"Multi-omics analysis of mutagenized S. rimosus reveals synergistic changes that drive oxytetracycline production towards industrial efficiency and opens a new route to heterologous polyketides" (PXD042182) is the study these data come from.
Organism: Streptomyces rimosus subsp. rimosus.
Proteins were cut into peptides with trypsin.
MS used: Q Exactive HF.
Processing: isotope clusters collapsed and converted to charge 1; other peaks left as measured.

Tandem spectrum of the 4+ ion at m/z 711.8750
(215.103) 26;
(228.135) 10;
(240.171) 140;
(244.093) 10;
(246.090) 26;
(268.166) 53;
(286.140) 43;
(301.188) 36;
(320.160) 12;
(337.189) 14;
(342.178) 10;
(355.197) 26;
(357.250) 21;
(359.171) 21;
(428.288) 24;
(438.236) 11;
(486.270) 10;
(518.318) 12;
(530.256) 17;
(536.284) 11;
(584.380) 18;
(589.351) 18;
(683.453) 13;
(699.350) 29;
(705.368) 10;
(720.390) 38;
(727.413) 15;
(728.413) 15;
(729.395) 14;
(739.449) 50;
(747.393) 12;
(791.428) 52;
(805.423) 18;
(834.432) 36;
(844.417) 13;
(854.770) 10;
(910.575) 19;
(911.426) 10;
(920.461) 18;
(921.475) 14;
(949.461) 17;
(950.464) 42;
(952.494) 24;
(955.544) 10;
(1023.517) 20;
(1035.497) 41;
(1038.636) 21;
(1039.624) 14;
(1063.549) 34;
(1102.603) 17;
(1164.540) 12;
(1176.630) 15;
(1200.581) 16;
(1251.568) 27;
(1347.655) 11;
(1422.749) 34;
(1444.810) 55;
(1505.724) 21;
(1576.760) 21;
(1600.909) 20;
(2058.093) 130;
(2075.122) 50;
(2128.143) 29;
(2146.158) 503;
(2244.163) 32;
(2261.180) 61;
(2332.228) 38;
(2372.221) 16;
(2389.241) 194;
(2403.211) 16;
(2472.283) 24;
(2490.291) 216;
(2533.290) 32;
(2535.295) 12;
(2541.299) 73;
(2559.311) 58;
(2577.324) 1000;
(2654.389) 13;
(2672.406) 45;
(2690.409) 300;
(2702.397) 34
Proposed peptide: not identified